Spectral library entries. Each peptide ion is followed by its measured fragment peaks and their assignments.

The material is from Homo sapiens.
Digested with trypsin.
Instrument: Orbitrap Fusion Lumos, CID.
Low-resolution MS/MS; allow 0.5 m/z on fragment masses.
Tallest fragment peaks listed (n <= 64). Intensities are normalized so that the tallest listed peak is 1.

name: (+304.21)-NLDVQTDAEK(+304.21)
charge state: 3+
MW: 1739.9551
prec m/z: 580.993
345.15,0.064;
373.74,0.140 b4++;
395.19,0.054;
413.26,0.061;
416.30,0.052;
417.12,0.051;
434.14,0.069;
437.68,0.185 b5++;
450.44,0.058;
451.28,1.000 y1;
452.20,0.213 y1 13C;
466.42,0.072;
479.56,0.099;
488.35,0.400 b6++;
489.41,0.059;
490.54,0.049;
498.37,0.058 y6++;
508.42,0.096;
509.44,0.060;
510.35,0.052;
522.17,0.045;
528.31,0.046;
530.52,0.045;
531.66,0.106;
532.34,0.060 b2;
535.22,0.052;
536.94,0.502 b7-H2O++;
538.10,0.056;
539.01,0.065;
545.19,0.059;
545.89,0.410 b7++;
548.27,0.133 y7++;
549.47,0.052;
550.49,0.068;
552.47,0.051;
553.24,0.069;
554.44,0.086;
557.30,0.065;
558.45,0.049;
559.28,0.116;
560.41,0.071;
562.38,0.322;
563.35,0.721 y2-NH3;
564.36,0.168 y2-NH3 13C;
565.21,0.052;
566.30,0.073;
567.60,0.054;
569.14,0.341;
571.72,0.214;
572.39,0.470 b8-H2O++;
575.03,0.377 parent-H2O+++;
616.92,0.047;
636.93,0.127 b9-H2O++;
645.07,0.069;
645.96,0.621 b9++;
647.32,0.146 b3;
651.34,0.129 y3;
710.21,0.051;
746.41,0.181 b4;
766.42,0.063 y4;
874.47,0.210 b5;
875.43,0.050 b5 13C;
975.47,0.056 b6;
1090.54,0.055 b7
$$$$
Confidence in the match: 0.99

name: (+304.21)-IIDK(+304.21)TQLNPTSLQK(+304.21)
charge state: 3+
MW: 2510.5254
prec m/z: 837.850
390.28,0.051;
418.27,0.074 b1;
433.23,0.046 y1-H2O;
451.32,0.239 y1;
489.50,0.096 y6++;
521.32,0.048;
562.34,0.115 y2-NH3;
579.37,0.187 y2;
590.39,0.058 b5++;
637.42,0.121;
640.55,0.047;
646.27,0.292 b3;
647.38,0.098 b3 13C;
654.63,0.282 b6++;
692.44,0.093 y3;
710.96,0.462 b7++;
759.27,0.059;
767.94,1.000 b8++;
768.54,0.406;
779.48,0.187 y4;
780.38,0.047 y4 13C;
805.89,0.129;
810.49,0.047;
816.32,0.064;
817.22,0.052;
822.98,0.058;
826.33,0.170;
831.99,0.072 parent-H2O+++;
867.16,0.135 b10++;
880.51,0.056 y5;
899.25,0.060;
901.55,0.097 b11-H2O++;
911.11,0.072;
933.69,0.221 y11++;
958.16,0.265 b12-H2O++;
959.40,0.131;
966.94,0.086 b12++;
967.64,0.064;
977.56,0.694 y6;
978.49,0.163 y6 13C;
991.33,0.060 y12++;
1031.32,0.227 b13++;
1038.53,0.056;
1047.75,0.208 y13++;
1091.65,0.262 y7;
1092.67,0.084 y7 13C;
1104.37,0.218;
1105.08,0.075;
1140.37,0.079;
1141.48,0.076;
1167.94,0.149;
1170.25,0.143;
1176.42,0.698;
1177.36,0.312;
1178.56,0.463;
1179.34,0.614;
1193.98,0.046;
1204.62,0.078 y8;
1205.59,0.051 y8 13C;
1242.78,0.049;
1260.71,0.049;
1514.85,0.064;
1519.88,0.069;
1534.90,0.072 b8
$$$$
Confidence in the match: 0.99